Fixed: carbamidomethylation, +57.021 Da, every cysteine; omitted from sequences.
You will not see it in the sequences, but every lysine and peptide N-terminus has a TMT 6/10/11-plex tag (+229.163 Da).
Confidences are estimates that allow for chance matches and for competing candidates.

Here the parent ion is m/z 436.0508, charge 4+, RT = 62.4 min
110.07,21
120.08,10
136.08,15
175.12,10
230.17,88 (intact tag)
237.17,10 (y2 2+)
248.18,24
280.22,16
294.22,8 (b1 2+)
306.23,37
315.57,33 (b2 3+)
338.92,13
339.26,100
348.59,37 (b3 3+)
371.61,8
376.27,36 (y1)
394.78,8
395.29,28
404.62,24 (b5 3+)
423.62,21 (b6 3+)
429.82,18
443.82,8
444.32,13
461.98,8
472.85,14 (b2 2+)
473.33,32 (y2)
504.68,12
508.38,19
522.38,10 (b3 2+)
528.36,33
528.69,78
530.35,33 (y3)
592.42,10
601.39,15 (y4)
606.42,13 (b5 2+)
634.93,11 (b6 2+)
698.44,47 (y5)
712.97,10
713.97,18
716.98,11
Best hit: KKVPAGPK (prob. 99%)
Mods: only the fixed ones | Molecular formula: C70[13C]16H149N15[15N]4O17 | Calculated monoisotopic mass: 1740.1797 Da | Explained intensity: 45% | Bond coverage: 7 of 7 | Protein match: Large ribosomal subunit protein uL30 (Rpl7, P14148) | Observed mass: 1740.174 Da

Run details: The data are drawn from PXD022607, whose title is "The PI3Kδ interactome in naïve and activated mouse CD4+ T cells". The biological material was derived from Mus musculus. Sample details: material: CD4+ T cell blasts; extract: streptavidin affinity purification; mixed: p110δ-AviTag vs control pull-down, unstimulated vs TCR-stimulated. Protein digestion was performed with trypsin. The mass spectrometer used was Q Exactive Plus, with HCD as the fragmentation method.